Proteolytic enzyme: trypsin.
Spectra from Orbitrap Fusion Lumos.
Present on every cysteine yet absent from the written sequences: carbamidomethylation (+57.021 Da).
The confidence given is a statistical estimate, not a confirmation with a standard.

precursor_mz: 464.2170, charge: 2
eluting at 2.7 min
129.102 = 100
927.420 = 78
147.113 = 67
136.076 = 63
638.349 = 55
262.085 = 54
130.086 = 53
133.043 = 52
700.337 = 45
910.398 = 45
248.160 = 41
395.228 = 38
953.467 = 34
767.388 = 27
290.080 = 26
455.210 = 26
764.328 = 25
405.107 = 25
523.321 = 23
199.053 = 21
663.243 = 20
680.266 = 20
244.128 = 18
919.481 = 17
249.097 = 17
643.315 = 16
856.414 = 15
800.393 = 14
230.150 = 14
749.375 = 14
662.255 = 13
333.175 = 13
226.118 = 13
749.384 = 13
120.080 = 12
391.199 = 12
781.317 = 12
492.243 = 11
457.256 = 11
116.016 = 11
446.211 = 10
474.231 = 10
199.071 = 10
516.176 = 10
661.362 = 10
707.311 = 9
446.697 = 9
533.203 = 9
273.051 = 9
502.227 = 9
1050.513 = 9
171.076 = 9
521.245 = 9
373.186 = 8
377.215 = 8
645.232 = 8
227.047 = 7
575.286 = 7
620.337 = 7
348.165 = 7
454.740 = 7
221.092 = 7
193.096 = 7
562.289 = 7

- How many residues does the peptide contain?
  Length: 7 residues.

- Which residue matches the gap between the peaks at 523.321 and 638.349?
  It works out to 115.028, which fits aspartate (D) (residue mass 115.027).

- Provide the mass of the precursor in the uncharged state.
  Mass (neutral) 926.419 Da, computed as (m/z − 1.00728) × 2.

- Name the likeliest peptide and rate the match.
  CEDKFTK
Confidence: 99%

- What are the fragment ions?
  120.08 imm F; 129.10 y_1-H2O; 130.09 y_1-NH3; 133.04 a_1; 147.11 y_1; 230.15 y_2-H2O; 244.13 int. DK; 248.16 y_2; 262.09 a_2; 290.08 b_2; 377.22 y_3-H2O; 391.20 int. DKF; 395.23 y_3; 405.11 b_3; 455.21 p-H2O++; 492.24 int. DKFT; 516.18 b_4-NH3; 523.32 y_4; 533.20 b_4; 620.34 y_5-H2O; 638.35 y_5; 662.26 b_5-H2O; 663.24 b_5-NH3; 680.27 b_5; 749.38 y_6-H2O; 767.39 y_6; 781.32 b_6; 927.42 p